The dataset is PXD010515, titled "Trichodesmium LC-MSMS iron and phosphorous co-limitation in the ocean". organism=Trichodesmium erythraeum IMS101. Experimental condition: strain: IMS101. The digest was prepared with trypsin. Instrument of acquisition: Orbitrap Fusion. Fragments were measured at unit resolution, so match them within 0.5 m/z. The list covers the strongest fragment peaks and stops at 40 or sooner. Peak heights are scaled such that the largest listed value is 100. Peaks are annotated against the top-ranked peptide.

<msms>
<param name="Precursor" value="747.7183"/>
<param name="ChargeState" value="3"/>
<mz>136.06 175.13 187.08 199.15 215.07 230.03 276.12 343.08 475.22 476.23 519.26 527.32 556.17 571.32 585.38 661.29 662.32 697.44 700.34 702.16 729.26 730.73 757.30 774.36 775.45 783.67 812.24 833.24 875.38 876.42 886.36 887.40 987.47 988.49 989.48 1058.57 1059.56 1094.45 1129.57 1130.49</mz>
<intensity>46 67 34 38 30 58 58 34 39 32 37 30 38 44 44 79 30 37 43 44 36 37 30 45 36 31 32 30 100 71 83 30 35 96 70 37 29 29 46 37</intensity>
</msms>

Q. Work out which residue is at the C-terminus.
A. Arginine (R)

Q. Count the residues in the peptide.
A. 18 amino acid residues.

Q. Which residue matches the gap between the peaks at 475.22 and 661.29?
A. The two peaks differ by 186.07; this matches tryptophan (W), residue mass 186.08.

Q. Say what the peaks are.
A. y1 = 175.13, y3 = 475.22, y4 = 661.29, y5 = 774.36, y6 = 875.38, y7 = 988.49, y14^2 = 886.36, b2 = 230.03, b3 = 343.08, y4 iso1 = 662.32, y6 iso1 = 876.42, y7 iso1 = 989.48

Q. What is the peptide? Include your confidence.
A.
  DNIQKPQSDQVLTIWWNR, 0.99

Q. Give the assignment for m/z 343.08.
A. What appears at m/z 343.08 is b3, namely the first 3 residues (DNI), charge 1+.